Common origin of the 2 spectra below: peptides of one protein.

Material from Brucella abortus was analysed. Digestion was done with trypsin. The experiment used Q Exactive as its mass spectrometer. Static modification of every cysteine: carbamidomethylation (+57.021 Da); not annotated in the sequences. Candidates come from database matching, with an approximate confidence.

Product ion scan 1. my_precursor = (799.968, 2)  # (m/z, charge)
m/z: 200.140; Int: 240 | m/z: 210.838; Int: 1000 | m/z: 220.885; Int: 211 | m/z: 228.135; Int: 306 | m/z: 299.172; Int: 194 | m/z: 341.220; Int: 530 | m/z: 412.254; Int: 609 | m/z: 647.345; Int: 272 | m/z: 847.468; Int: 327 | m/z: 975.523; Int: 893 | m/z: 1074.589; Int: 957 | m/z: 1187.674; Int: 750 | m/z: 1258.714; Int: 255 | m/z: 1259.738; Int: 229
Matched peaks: y6 (647.345) | y8 +SI (847.468) | y9 +Q (975.523) | y10 +V (1074.589) | y11 +I (1187.674) | y12 +A (1258.714) | b2 +NL (228.135) | b3 +L (341.220) | b4 +A (412.254) | a2 (200.140)
Match: NLLAIVQSIATQTAR
Confidence in the match: confident, 99%

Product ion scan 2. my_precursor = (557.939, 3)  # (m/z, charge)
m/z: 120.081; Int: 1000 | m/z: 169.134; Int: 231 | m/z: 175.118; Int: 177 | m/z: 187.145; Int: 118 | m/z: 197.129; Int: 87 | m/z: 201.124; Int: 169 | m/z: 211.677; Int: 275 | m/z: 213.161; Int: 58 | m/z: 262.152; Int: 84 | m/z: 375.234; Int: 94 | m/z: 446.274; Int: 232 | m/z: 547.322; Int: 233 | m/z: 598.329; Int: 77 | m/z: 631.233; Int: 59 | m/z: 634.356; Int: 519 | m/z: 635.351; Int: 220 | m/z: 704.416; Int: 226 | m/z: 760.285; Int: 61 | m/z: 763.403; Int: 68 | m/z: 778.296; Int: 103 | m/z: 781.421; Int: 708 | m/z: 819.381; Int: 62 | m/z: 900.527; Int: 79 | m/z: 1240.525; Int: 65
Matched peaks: y1 +R (175.118) | y2 +S (262.152) | y3 +L (375.234) | y4 +A (446.274) | y5 +T (547.322) | y6 +S (634.356) | y7 +F (781.421) | b7 (631.233) | b8 +F (778.296) | b8-H2O (760.285) | LS internal (201.124) | immonium F (120.081)
Match: AGGQDSDFIFSTALSR
Confidence in the match: confident, 99%

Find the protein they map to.
histidine kinase (BruAb1_1642, Q57BM2).

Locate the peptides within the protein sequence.
AGGQDSDFIFSTALSR (57-72), NLLAIVQSIATQTAR (149-163).

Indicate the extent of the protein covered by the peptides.
Residues covered: 31; residues in the protein: 335; coverage: 9%.